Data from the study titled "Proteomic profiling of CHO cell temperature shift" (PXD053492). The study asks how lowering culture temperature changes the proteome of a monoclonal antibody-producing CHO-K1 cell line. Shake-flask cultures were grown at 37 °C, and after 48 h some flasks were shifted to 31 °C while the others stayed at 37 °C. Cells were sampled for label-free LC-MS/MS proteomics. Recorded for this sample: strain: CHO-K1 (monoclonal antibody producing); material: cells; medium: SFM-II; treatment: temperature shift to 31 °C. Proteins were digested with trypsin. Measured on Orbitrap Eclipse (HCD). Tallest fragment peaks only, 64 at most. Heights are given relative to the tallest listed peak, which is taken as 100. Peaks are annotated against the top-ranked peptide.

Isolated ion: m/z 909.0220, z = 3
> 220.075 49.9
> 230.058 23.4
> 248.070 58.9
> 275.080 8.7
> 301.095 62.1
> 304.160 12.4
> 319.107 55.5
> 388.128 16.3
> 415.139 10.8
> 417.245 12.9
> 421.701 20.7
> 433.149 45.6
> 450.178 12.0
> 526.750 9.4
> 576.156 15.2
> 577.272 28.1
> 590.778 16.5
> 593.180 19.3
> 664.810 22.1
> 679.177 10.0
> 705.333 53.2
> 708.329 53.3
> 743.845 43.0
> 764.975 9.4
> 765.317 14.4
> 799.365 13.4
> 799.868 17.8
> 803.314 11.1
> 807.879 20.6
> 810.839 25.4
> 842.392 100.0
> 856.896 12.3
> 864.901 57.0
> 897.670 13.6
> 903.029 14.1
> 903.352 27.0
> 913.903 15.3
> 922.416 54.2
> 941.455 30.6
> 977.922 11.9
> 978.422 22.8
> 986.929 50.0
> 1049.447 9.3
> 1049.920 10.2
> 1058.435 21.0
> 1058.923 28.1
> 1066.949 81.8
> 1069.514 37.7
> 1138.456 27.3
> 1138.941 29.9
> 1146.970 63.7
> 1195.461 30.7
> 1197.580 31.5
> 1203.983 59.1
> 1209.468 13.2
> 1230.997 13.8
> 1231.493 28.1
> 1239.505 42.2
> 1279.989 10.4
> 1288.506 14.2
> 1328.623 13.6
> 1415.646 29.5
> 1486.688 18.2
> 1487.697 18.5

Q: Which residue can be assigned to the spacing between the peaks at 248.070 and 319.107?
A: Peak-to-peak difference 71.037; matches alanine (A), residue mass 71.037.

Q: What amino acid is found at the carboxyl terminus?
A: R = arginine.

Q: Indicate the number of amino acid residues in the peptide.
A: A total of 22 residues.

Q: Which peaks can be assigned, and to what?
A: 304.160 [y2+] | 417.245 [y3+] | 577.272 [y4+] | 705.333 [y5+] | 842.392 [y6+] | 421.701 [y6++] | 941.455 [y7+] | 1069.514 [y8+] | 1197.580 [y9+] | 1328.623 [y10+] | 664.810 [y10++] | 1415.646 [y11+] | 708.329 [y11++] | 1486.688 [y12+] | 743.845 [y12++] | 807.879 [y13++] | 864.901 [y14++] | 922.416 [y15++] | 986.929 [y16++] | 1066.949 [y17++] | 1146.970 [y18++] | 1203.983 [y19++] | 1239.505 [y20++] | 248.070 [b2+] | 319.107 [b3+] | 433.149 [b4+] | 593.180 [b5+] | 526.750 [y8-NH3++] | 590.778 [y9-NH3++] | 799.365 [y13-NH3++] | 913.903 [y15-NH3++] | 977.922 [y16-H2O++] | 978.422 [y16-NH3++] | 1058.435 [y17-NH3++] | 1138.456 [y18-NH3++] | 1195.461 [y19-NH3++] | 1230.997 [y20-NH3++] | 230.058 [b2-H2O+] | 301.095 [b3-H2O+] | 415.139 [b4-H2O+] | 576.156 [b5-NH3+] | 220.075 [a2+] | 903.029 [p-H2O+++] | 903.352 [p-NH3+++] | 275.080 [internal NC(+57.02)] | 799.868 [y13-NH3++ isotope] | 1231.493 [y20-NH3++ isotope] | 1487.697 [y12+ isotope]

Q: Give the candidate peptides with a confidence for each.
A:
1. C(+57.02)SANC(+57.02)C(+57.02)EDNQASMQQVHQC(+57.02)IER (99%)

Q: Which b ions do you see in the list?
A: b2, b3, b4 and b5.

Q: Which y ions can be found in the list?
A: y2, y3, y4, y5, y6, y7, y8, y9, y10, y11, y12, y13, y14, y15, y16, y17, y18, y19 and y20.

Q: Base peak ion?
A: For m/z 842.392, the assignment is y6+: the last 6 residues (HQCIER), charge 1+.

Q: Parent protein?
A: Protein FAM136A (Fam136a, A0A3L7GSN2), residues 35 to 56 (other genes whose proteins hold it: 1).